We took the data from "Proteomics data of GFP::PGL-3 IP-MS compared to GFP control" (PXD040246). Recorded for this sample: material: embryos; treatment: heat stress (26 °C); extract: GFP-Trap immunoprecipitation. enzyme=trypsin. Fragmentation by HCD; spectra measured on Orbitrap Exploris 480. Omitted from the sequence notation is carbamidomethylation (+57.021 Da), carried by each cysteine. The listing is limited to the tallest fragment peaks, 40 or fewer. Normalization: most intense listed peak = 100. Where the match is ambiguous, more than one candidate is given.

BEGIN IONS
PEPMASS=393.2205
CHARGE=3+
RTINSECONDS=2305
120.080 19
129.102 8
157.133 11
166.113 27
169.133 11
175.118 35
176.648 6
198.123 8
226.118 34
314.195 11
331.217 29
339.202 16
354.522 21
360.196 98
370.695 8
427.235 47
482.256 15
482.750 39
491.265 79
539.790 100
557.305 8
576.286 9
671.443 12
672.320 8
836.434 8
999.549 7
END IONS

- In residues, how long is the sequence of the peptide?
  Length: 9 residues.

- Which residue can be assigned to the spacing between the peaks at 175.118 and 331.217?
  The interval measures 156.099 and matches arginine (R), residue mass 156.101.

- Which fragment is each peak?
  120.080 = F immonium; 166.113 = y2^2+; 169.133 = a2; 175.118 = y1; 198.123 = PQ-CO internal; 226.118 = PQ internal; 314.195 = y2-NH3; 331.217 = y2; 339.202 = PQL internal; 360.196 = y8^3+; 370.695 = y5^2+; 427.235 = y6^2+; 482.256 = y7-H2O^2+; 482.750 = y7-NH3^2+; 491.265 = y7^2+; 539.790 = y8^2+; 576.286 = y4-NH3; 836.434 = y6-NH3

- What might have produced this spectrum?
  VPQLFFDRR
Estimated probability: 99%
Other contenders: none